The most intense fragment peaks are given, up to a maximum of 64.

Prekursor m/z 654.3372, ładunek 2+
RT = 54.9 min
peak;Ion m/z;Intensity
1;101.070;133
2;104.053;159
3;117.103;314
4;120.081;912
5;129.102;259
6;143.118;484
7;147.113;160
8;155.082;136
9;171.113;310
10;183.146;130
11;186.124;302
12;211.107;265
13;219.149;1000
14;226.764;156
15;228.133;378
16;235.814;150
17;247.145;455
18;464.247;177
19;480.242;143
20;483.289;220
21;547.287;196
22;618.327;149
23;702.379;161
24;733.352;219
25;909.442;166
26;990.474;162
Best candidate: FVASGIDAPVGM(+15.99)K
Reliability: 99%
Other candidates: none close
Calculated monoisotopic mass: 1306.6591 Da
Mass error: +0.6 ppm
Backbone bonds with an ion: 6 of 12
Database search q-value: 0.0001
Protein: Phospho-2-dehydro-3-deoxyheptonate aldolase (SPD_1510, A0A0H2ZNQ6)
Species: Streptococcus pneumoniae
Stretches of unproven order: F1-V2, S4-I6, P9-M12
Assigned peaks: imm M 104.053, imm F 120.081, y(1)-H2O 129.102, internal VA-CO 143.118, y(1) 147.113, internal VA 171.113, a(2) 219.149, b(2) 247.145, y(5)-CH4SO 483.289, y(5) 547.287, y(6) 618.327, y(7) 733.352, y(10) 990.474

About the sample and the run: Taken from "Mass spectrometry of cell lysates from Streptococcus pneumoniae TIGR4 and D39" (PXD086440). The study's record names Streptococcus pneumoniae TIGR4 and Streptococcus pneumoniae D39. The proteins had been digested by trypsin. These spectra were measured on Q Exactive HF.